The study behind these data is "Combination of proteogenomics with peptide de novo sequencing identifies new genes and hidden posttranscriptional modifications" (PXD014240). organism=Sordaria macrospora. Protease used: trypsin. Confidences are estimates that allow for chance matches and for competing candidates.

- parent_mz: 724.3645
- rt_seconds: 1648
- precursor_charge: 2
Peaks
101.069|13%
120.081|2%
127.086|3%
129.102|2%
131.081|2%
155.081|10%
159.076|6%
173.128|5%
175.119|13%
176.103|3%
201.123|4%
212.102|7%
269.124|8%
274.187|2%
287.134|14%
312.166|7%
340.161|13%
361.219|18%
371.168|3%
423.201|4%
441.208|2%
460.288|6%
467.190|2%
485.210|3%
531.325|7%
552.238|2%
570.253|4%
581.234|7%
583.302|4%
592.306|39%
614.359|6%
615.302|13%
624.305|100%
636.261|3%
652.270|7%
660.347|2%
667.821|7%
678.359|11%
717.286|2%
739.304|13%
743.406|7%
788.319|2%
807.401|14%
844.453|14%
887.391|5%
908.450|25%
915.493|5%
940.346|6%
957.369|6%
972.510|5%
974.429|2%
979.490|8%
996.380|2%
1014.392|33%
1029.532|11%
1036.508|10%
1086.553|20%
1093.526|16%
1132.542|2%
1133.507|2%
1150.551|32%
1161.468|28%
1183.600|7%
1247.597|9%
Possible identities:
1) LSPGGGATEM(ox)AVSVR (high, 99%)
Mods: oxidation on M10
Chemical formula: C59H102N18O22S
Theoretical neutral mass: 1446.7137 Da
Explained intensity: 73%
Cleavages seen: 14 of 14
Source protein: T-complex protein 1 subunit gamma (SMACR_02519, A0A8S8ZL63)
Protein positions: 407-421
Order not fixed by the main ion series: none
Explained peaks: y13++ 624.305, y13-CH4SO++ 592.306, y12 1150.551, y8 908.450, y12-CH4SO 1086.553, y3 361.219, y11 1093.526, y8-CH4SO 844.453, GGAT internal 287.134, y7 807.401, PGGGA internal 340.161, y13-H2O++ 615.302, y1 175.119, y11-CH4SO 1029.532, y6 678.359, y10 1036.508, PG internal 155.081, y13 1247.597, PGGG internal 269.124, y9 979.490, y13-CH4SO 1183.600, y14++ 667.821, y7-CH4SO 743.406, y5 531.325, PGG internal 212.102, y6-CH4SO 614.359, y4 460.288, a2 173.128, y10-CH4SO 972.510, y9-CH4SO 915.493, b2 201.123, PG-CO internal 127.086, y2 274.187, PGGGAT internal 441.208, y6-H2O 660.347, y12-H2O 1132.542